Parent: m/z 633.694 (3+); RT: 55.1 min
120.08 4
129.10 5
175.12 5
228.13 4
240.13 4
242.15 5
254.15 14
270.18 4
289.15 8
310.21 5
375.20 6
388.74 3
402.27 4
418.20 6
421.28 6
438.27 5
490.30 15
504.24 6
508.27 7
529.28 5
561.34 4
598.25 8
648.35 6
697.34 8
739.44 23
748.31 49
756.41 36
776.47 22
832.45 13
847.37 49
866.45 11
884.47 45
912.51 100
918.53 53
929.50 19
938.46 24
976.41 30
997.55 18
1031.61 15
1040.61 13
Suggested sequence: NPSTGAVLQIAASKAPVFK (prob. 90%)
PTMs: none
Formula: C86H143N23O25
Calculated monoisotopic mass: 1898.0625 Da
Explained intensity: 18%
Bond coverage: 5 of 18
From protein: Uncharacterized protein (CHLRE_06g285401v5, A0A2K3DPX1)
Protein positions: 100-118
Measured neutral mass: 1898.060 Da
Fragment assignments: {"imm(F)": 120.08, "y1-H2O": 129.10, "y7++": 388.74, "y4": 490.30, "y5": 561.34, "y7": 776.47, "y9": 918.53, "y10": 1031.61}

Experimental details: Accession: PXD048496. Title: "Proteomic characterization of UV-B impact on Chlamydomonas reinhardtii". The sample comes from Chlamydomonas reinhardtii. The sample: material: cells, membrane-enriched pellet; treatment: UV-B; time: 16 h; medium: High Salt Medium. Proteins were cut into peptides with trypsin. The instrument in this experiment was Q Exactive HF.